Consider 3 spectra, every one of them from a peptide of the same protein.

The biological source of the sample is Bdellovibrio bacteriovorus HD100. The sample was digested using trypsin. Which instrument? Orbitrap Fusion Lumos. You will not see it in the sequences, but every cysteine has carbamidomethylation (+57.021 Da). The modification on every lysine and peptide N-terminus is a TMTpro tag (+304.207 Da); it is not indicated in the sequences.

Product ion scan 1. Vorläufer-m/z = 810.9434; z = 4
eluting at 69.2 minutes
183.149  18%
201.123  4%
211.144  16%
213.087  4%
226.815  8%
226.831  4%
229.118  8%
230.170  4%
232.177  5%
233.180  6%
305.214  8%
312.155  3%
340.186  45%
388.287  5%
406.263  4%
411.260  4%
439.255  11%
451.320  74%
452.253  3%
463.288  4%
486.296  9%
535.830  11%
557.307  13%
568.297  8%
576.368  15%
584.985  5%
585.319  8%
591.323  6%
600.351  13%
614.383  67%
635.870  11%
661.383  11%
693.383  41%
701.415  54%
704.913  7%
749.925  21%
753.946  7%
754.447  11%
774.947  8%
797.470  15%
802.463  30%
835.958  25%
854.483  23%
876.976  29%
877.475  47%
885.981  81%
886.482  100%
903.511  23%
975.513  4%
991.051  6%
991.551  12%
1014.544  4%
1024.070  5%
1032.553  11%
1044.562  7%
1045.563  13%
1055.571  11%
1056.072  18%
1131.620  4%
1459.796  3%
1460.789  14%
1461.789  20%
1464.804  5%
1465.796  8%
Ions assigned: 451.320 y1 +K, 614.383 y2 +Y, 701.415 y3 +S, 802.463 y4 +T, 903.511 y5 +T, 1032.553 y6 +E, 1131.620 y7 +V, 568.297 y18++++, 452.253 b1 +M[+15.9949], 486.296 b3++ +SK, 535.830 b4++ +V, 600.351 b5++ +E, 635.870 b6++ +A, 693.383 b7++ +D, 749.925 b8++ +L, 885.981 b11++ +NGT, 991.051 b13++ +PI, 1055.571 b14++ +E, 886.482 y5-NH3, 1014.544 y6-H2O, 557.307 y7-H2O++, 876.976 b11-H2O++, 877.475 b11-NH3++, 183.149 internal PI-CO, 201.123 internal VE-CO, 211.144 internal PI, 229.118 internal VE, 340.186 internal PIE, 439.255 internal PIEV, 305.214 tag ion, 991.551 b13++ iso1, 1056.072 b14++ iso1
Rank 1: M[+15.9949]SKVEADLNGTPIEVETTSYK (prob. 99%)

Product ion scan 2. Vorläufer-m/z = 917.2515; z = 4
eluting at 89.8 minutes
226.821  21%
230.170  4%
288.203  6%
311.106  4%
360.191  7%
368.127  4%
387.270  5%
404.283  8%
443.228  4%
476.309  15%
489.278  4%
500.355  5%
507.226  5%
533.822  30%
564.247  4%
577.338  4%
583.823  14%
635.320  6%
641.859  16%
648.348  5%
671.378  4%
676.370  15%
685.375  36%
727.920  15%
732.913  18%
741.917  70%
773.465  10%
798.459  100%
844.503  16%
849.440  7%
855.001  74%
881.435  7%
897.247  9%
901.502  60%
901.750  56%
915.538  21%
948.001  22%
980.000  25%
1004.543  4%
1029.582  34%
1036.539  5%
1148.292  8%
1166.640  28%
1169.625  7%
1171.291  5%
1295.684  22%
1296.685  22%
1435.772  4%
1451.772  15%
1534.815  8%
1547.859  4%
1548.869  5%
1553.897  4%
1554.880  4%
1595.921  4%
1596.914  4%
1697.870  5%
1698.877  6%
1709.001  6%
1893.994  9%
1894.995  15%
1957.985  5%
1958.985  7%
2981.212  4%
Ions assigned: 288.203 y2 +LR, 387.270 y3 +V, 500.355 y4 +L, 773.465 y6 +SW, 844.503 y7 +A, 915.538 y8 +A, 1029.582 y9 +N, 1166.640 y10 +H, 583.823 y10++, 1295.684 y11 +E, 648.348 y11++, 1451.772 y13 +GV, 881.435 y15++ +YM[+15.9949], 1957.985 y17 +PV, 404.283 b1 +V, 476.309 b3++ +KD, 533.822 b4++ +D, 577.338 b5++ +S, 641.859 b6++ +E, 685.375 b7++ +S, 741.917 b8++ +L, 1595.921 b9 +L, 798.459 b9++, 1709.001 b10 +L, 855.001 b10++, 1534.815 y14-CH4SO, 1697.870 y15-CH4SO, 849.440 y15-CH4SO++, 1893.994 y17-CH4SO, 676.370 b7-H2O++, 732.913 b8-H2O++, 311.106 internal YM[+15.9949], 360.191 internal PVY, 368.127 internal YM[+15.9949]G, 507.226 internal PVYM[+15.9949], 564.247 internal PVYM[+15.9949]G, 1296.685 y11 iso1, 1596.914 b9 iso1, 1698.877 y15-CH4SO iso1, 1894.995 y17-CH4SO iso1, 1958.985 y17 iso1
Rank 1: VKDDSESLLLPVYM[+15.9949]GVEHNAASWLVLR (prob. 99%)

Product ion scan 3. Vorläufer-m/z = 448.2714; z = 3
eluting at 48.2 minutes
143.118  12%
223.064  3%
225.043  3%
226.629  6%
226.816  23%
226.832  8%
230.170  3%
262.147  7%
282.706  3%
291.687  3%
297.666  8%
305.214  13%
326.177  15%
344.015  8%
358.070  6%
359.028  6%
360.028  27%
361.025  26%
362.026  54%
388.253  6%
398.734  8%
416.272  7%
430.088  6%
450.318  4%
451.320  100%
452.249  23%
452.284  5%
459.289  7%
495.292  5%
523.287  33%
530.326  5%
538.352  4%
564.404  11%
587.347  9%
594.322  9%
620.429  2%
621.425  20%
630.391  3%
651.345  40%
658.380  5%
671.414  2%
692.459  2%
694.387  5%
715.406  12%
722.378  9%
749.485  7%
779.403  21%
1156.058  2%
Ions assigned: 451.320 y1 +K, 564.404 y2 +I, 282.706 y2++, 621.425 y3 +G, 692.459 y4 +A, 749.485 y5 +G, 452.249 b1 +M[+15.9949], 523.287 b2 +A, 594.322 b3 +A, 651.345 b4 +G, 722.378 b5 +A, 779.403 b6 +G, 459.289 b2-CH4SO, 530.326 b3-CH4SO, 587.347 b4-CH4SO, 658.380 b5-CH4SO, 715.406 b6-CH4SO, 495.292 a2, 694.387 a5, 305.214 tag ion
Rank 1: M[+15.9949]AAGAGIK (prob. 99%)

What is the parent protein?
Major outer membrane protein (Bd0427, Q6MQN4).

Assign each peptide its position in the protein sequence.
MSKVEADLNGTPIEVETTSYK (213-233), VKDDSESLLLPVYMGVEHNAASWLVLR (259-285), MAAGAGIK (313-320).

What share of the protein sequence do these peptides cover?
Coverage = 56/353 residues = 16%.